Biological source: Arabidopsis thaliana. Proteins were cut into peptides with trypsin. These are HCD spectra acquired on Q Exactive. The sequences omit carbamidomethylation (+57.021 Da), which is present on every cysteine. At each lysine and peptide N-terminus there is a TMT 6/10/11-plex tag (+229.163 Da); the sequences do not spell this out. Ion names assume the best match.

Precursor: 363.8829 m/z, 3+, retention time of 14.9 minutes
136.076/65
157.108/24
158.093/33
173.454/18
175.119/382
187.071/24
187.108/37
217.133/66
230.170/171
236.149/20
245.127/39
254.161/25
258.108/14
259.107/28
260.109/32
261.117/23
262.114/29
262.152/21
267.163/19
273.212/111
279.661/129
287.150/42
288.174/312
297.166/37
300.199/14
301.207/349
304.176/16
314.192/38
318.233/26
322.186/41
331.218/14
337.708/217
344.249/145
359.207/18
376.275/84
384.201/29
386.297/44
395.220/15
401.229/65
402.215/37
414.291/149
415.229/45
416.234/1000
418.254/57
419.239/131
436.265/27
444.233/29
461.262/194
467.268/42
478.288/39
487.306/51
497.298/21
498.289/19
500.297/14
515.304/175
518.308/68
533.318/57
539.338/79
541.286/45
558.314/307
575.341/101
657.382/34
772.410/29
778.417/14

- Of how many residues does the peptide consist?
  7 residues in total.

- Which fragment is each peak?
  175.119 y1 +R; 331.218 y2 +R; 478.288 y3 +F; 575.341 y4 +P; 288.174 y4++; 337.708 y5++ +V; 395.220 y6++ +D; 301.207 b1 +A; 416.234 b2 +D; 515.304 b3 +V; 157.108 y1-H2O; 158.093 y1-NH3; 314.192 y2-NH3; 461.262 y3-NH3; 558.314 y4-NH3; 279.661 y4-NH3++; 657.382 y5-NH3; 772.410 y6-NH3; 273.212 a1; 487.306 a3; 217.133 internal-PF-CO; 245.127 internal-PF; 304.176 internal-FR; 401.229 internal-PFR; 500.297 internal-VPFR; 230.170 cleaved tag

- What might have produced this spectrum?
  1. ADVPFRR (confident)

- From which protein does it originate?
  Photosystem II CP47 reaction center protein (psbB, P56777), residues 379 to 385.

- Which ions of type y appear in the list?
  y1, y2, y3, y4, y5 and y6.